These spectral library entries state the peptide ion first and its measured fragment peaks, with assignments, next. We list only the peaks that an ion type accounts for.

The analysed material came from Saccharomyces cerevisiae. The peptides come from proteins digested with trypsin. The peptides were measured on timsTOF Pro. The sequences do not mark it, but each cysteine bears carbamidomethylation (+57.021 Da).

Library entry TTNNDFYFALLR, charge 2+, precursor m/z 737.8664
m=271.175;h=764 = y2-NH3
m=288.201;h=1127 = y2
m=330.142;h=1339 = internal-TNN
m=344.117;h=1528 = internal-NND
m=401.284;h=1404 = y3
m=414.166;h=1012 = b4-NH3
m=431.182;h=4523 = b4
m=445.170;h=745 = internal-TNND
m=472.321;h=3405 = y4
m=529.193;h=2269 = b5-NH3
m=546.214;h=1734 = b5
m=619.389;h=9062 = y5
m=636.820;h=1929 = y10²⁺
m=676.257;h=1349 = b6-NH3
m=687.354;h=630 = y11²⁺
m=693.286;h=1459 = b6
m=729.358;h=2361 = prec-NH3²⁺
m=782.453;h=9999 = y6
m=839.316;h=1183 = b7-NH3
m=929.522;h=3484 = y7
m=1044.551;h=2467 = y8
m=1158.581;h=856 = y9
m=1272.638;h=4951 = y10
m=1474.729;h=7821 = prec
Assignment confidence: 0.99

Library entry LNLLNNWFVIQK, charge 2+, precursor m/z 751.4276
m=228.134;h=2229 = b2
m=257.162;h=1272 = y2-H2O
m=258.142;h=1586 = y2-NH3
m=275.171;h=2957 = y2
m=313.222;h=1086 = a3
m=341.220;h=3100 = b3
m=388.252;h=6973 = y3
m=436.292;h=1243 = b4-H2O
m=487.321;h=2500 = y4
m=562.237;h=1185 = internal-NNWF
m=581.336;h=1086 = y9²⁺
m=634.388;h=5029 = y5
m=637.862;h=3729 = y10²⁺
m=665.349;h=2000 = b6-NH3
m=742.423;h=3014 = prec-H2O²⁺
m=820.464;h=3058 = y6
m=997.515;h=2657 = b8-H2O
m=1048.557;h=3472 = y8
m=1049.554;h=4415 = y8 iso1
m=1161.641;h=1558 = y9
m=1501.845;h=9999 = prec
Assignment confidence: 0.99

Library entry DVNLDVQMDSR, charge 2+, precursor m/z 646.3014
m=215.101;h=748 = b2
m=262.150;h=540 = y2
m=329.143;h=3488 = b3
m=359.168;h=531 = y3-H2O
m=377.176;h=1827 = y3
m=414.231;h=904 = a4
m=442.227;h=2196 = b4
m=508.219;h=992 = y4
m=530.250;h=498 = y9-H2O²⁺
m=539.251;h=1684 = y9²⁺
m=540.227;h=1366 = b5-NH3
m=557.253;h=2541 = b5
m=636.275;h=4946 = y5
m=656.325;h=665 = b6
m=735.343;h=5229 = y6
m=832.355;h=507 = y7-H2O
m=850.367;h=9999 = y7
m=963.449;h=4121 = y8
m=1077.500;h=1130 = y9
Assignment confidence: 0.99

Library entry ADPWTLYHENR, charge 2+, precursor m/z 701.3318
m=256.143;h=388 = internal-PW-CO
m=284.122;h=196 = b3
m=284.140;h=408 = internal-PW
m=289.162;h=257 = y2
m=367.176;h=209 = internal-PWT-H2O
m=385.186;h=355 = internal-PWT
m=418.204;h=480 = y3
m=442.207;h=272 = a4
m=470.203;h=246 = b4
m=498.268;h=200 = internal-PWTL
m=553.239;h=191 = b5-H2O
m=555.261;h=1018 = y4
m=571.248;h=488 = b5
m=684.335;h=279 = b6
m=718.324;h=1780 = y5
m=831.408;h=1261 = y6
m=847.393;h=202 = b7
m=932.457;h=1944 = y7
m=1100.515;h=102 = y8-H2O
m=1118.534;h=925 = y8
m=1197.573;h=836 = y9-H2O
m=1215.589;h=9999 = y9
m=1312.600;h=161 = y10-H2O
m=1330.621;h=1227 = y10
m=1401.652;h=8432 = prec
Assignment confidence: 0.99